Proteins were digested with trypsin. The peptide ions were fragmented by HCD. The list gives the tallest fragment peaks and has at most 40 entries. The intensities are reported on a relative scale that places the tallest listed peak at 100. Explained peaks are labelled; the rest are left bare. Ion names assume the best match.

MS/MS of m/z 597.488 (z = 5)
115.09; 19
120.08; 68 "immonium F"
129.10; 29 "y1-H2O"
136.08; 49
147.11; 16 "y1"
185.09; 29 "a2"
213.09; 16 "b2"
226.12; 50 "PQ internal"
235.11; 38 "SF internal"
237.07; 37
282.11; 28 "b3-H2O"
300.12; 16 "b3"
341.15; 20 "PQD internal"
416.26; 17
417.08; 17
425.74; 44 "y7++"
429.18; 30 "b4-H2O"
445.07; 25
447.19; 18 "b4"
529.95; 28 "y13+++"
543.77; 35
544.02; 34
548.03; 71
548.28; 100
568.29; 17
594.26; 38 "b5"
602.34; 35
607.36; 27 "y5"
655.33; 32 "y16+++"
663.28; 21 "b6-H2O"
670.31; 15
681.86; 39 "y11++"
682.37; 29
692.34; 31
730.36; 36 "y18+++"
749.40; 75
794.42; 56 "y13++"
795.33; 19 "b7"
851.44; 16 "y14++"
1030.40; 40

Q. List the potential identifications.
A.
#1 DPSFFSNPQDFNPQHFLDDKGQFKK - 0.99

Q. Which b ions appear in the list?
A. b2, b3, b4, b5 and b7.

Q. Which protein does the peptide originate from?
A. Cytochrome P450 2A7 (CYP2A7, P20853), residues 401 to 425.

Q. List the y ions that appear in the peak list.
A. y1, y5, y7, y11, y13, y14, y16 and y18.

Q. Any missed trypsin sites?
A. Missed sites: 2, after K20 and K24.